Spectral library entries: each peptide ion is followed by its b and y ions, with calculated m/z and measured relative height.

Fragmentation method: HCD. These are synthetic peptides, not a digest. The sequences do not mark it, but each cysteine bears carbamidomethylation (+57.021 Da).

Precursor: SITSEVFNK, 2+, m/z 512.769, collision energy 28
147.113 2 y1
201.123 25 b2
261.156 8 y2
302.171 5 b3
408.224 11 y3
412.711 4 y7^2
507.293 7 y4
636.335 8 y5
723.367 21 y6
824.415 100 y7

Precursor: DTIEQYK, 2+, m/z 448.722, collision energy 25
147.113 6 y1
217.082 38 b2
310.176 12 y2
330.166 2 b3
340.684 16 y5^2
391.208 5 y6^2
438.235 11 y3
459.209 2 b4
567.277 79 y4
680.361 100 y5
781.409 2 y6

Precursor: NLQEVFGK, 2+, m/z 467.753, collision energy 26
147.113 3 y1
204.134 13 y2
228.134 27 b2
351.203 20 y3
354.190 4 y6^2
356.193 6 b3
410.732 16 y7^2
450.271 10 y4
485.235 3 b4
579.314 37 y5
584.304 1 b5
707.372 100 y6
820.456 6 y7

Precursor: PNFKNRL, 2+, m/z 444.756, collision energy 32
132.102 10 y1
212.103 56 b2
265.674 3 y4^2
288.203 5 y2
339.208 10 y5^2
359.171 3 b3
379.209 6 b6^2
396.230 19 y6^2
402.246 23 y3
530.341 51 y4
677.409 91 y5
757.410 5 b6
791.452 100 y6

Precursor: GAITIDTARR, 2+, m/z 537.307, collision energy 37
129.066 12 b2
175.119 100 y1
242.150 42 b3
309.670 9 y5^2
331.220 3 y2
343.198 47 b4
366.212 16 y6^2
402.257 6 y3
416.735 58 y7^2
456.282 2 b5
473.277 38 y8^2
503.305 47 y4
508.796 12 y9^2
571.309 2 b6
618.332 30 y5
731.416 17 y6
832.464 27 y7
899.495 12 b9
945.548 1 y8

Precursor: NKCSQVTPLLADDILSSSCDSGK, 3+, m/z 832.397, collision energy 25
147.113 5 y1
291.166 5 y3
406.193 5 y4
458.221 5 b8^2
470.706 5 y9^2
514.763 8 b9^2
566.224 11 y5
571.305 11 b10^2
606.824 11 b11^2
653.256 24 y6
717.335 24 b6
721.851 47 b13^2
740.288 32 y7
778.393 37 b14^2
818.383 34 b7
827.320 100 y8
834.935 18 b15^2
839.404 16 y16^2
878.451 5 b16^2
889.927 8 y17^2
940.404 68 y9
1028.519 16 b9
1053.488 11 y10
1127.022 5 y21^2
1141.603 11 b10
1168.515 8 y11
1283.542 13 y12
1354.579 13 y13
1442.694 5 b13

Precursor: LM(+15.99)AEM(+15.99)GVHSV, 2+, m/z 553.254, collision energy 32
205.118 9 y2
261.127 34 b2
332.164 13 b3
342.177 61 y3
423.195 2 y8^2
441.246 3 y4
451.199 4 b8^2
461.206 4 b4
494.715 2 b9^2
496.712 15 y9^2
498.267 17 y5
645.302 22 y6
774.345 21 y7
845.382 100 y8
901.391 2 b8
992.418 11 y9

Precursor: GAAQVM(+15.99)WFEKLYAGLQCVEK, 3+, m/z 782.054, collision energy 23
129.066 5 b2
147.113 9 y1
200.103 17 b3
276.155 7 y2
328.162 11 b4
375.224 4 y3
388.702 3 y6^2
417.213 2 y7^2
427.230 12 b5
452.731 14 y8^2
534.263 13 y9^2
535.254 18 y4
574.265 13 b6
582.779 36 b10^2
639.321 38 b11^2
654.853 8 y11^2
663.313 22 y5
719.374 5 y12^2
720.853 33 b12^2
756.371 36 b13^2
760.345 11 b7
776.397 36 y6
784.882 13 b14^2
792.908 7 y13^2
833.419 100 y7
841.424 7 b15^2
885.948 13 y14^2
904.456 94 y8
905.453 48 b16^2
907.413 7 b8
959.466 36 y15^2
985.469 4 b17^2
1009.000 30 y16^2
1035.003 5 b18^2
1036.456 17 b9
1067.519 45 y9
1073.029 10 y17^2
1099.524 5 b19^2
1108.548 7 y18^2
1164.551 9 b10
1180.603 4 y10
1277.635 13 b11
1440.698 4 b12
1511.735 1 b13

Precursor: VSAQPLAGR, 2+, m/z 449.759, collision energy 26
187.108 16 b2
232.140 3 y2
257.161 7 y5^2
258.145 2 b3
303.178 3 y3
321.190 2 y6^2
356.709 2 y7^2
386.203 12 b4
400.225 2 y8^2
416.262 3 y4
513.314 100 y5
641.373 10 y6
712.410 16 y7
799.442 13 y8

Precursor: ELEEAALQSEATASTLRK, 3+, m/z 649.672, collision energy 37
147.113 5 y1
243.134 26 b2
303.214 6 y2
338.211 2 y6^2
372.177 8 b3
388.735 3 y7^2
416.298 8 y3
424.253 5 y8^2
488.775 1 y9^2
501.219 1 b4
517.346 11 y4
532.291 9 y10^2
572.256 2 b5
596.320 11 y11^2
604.378 40 y5
643.293 5 b6
652.862 10 y12^2
675.415 43 y6
688.381 8 y13^2
723.899 7 y14^2
756.377 2 b7
776.462 54 y7
788.420 3 y15^2
847.500 62 y8
852.942 2 y16^2
976.542 33 y9
1063.574 100 y10
1191.633 40 y11
1304.717 10 y12
1375.754 3 y13
1446.791 2 y14